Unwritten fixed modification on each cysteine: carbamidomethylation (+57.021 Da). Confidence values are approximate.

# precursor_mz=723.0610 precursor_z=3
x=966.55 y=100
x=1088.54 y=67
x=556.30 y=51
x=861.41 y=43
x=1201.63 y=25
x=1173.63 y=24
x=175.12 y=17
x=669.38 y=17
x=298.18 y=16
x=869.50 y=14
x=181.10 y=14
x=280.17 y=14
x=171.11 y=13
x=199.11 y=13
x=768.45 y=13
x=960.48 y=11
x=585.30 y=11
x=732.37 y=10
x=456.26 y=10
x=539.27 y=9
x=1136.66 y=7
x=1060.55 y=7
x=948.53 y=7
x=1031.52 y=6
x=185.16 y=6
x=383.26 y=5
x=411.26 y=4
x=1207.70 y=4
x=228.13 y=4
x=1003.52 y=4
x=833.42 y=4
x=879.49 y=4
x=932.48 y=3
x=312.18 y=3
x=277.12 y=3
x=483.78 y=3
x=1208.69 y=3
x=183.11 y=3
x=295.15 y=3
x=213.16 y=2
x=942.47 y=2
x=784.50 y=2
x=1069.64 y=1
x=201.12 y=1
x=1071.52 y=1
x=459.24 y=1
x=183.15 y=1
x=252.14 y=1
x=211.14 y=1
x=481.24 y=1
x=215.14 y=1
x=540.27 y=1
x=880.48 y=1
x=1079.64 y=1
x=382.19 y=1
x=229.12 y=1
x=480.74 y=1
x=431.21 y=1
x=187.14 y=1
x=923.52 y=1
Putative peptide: RALDEFEVAGLPTVIPFHR
ID confidence: low, 50%
Close rivals: RALDEFEVAGLPTVLPFHR (low, 50%)
The I/L forms fit the peaks equally well.
Precursor neutral mass: 2166.161 Da
Fragment ions (top candidate): 171.11 (internal VA), 175.12 (y1), 181.10 (internal PT-H2O), 183.11 (internal TV-H2O), 183.15 (internal LP-CO), 185.16 (internal VI-CO), 199.11 (internal PT), 201.12 (internal TV), 211.14 (internal LP), 213.16 (internal VI), 228.13 (internal VAG), 229.12 (internal LD), 277.12 (internal EF), 280.17 (internal PTV-H2O), 295.15 (y2-NH3), 298.18 (internal PTV), 312.18 (y2), 382.19 (internal PFH), 411.26 (internal LPTV), 431.21 (b7²⁺), 456.26 (b4), 459.24 (y3), 480.74 (b8²⁺), 481.24 (b8²⁺+i), 483.78 (y8²⁺), 539.27 (y4-NH3), 556.30 (y4), 585.30 (b5), 669.38 (y5), 732.37 (b6), 768.45 (y6), 833.42 (a7), 861.41 (b7), 869.50 (y7), 932.48 (a8), 942.47 (b8-H2O), 948.53 (y8-H2O), 960.48 (b8), 966.55 (y8), 1003.52 (a9), 1031.52 (b9), 1071.52 (b10-NH3), 1079.64 (y9), 1088.54 (b10), 1136.66 (y10), 1173.63 (a11), 1201.63 (b11), 1207.70 (y11)

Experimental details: The sample under study is from Microbacterium sp. Conditions of this sample: strain: HG3. Digestion of the proteins employed trypsin. What were the spectra measured on? Q Exactive HF.